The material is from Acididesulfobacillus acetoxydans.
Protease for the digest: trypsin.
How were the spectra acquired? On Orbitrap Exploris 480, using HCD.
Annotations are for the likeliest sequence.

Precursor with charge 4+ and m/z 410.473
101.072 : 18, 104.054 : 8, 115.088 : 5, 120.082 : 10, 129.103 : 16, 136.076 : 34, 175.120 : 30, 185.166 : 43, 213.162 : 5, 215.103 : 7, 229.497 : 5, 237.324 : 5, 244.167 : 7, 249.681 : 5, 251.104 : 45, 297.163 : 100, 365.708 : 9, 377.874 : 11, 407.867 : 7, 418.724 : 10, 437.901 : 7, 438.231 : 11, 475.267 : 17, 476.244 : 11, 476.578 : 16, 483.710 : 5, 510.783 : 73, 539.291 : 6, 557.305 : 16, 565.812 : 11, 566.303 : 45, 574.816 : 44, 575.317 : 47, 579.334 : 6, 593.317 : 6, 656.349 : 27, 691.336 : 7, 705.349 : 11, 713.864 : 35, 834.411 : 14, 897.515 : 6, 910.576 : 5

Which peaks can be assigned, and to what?
mz,ion
175.120,y1 +R
593.317,y4 +FRD
297.163,y4++
418.724,y6++ +KD
475.267,y7++ +L
510.783,y8++ +A
574.816,y9++ +Q
656.349,y10++ +Y
437.901,y10+++
713.864,y11++ +D
476.244,y11+++
213.162,b2 +LV
565.812,y9-H2O++
566.303,y9-NH3++
705.349,y11-NH3++
185.166,a2
215.103,internal VD
101.072,immonium Q
120.082,immonium F
136.076,immonium Y
438.231,y10+++ iso1
476.578,y11+++ iso1
575.317,y9++ iso1

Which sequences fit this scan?
1) LVDYQALKDFRDR 0.99

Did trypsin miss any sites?
Number missed: 2, directly after K8 and R11.

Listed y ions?
y1, y4, y6, y7, y8, y9, y10 and y11.

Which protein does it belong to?
Pyruvate:ferredoxin oxidoreductase (DEACI_1074, A0A8S0WWS8), residues 194 to 206.

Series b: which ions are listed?
b2.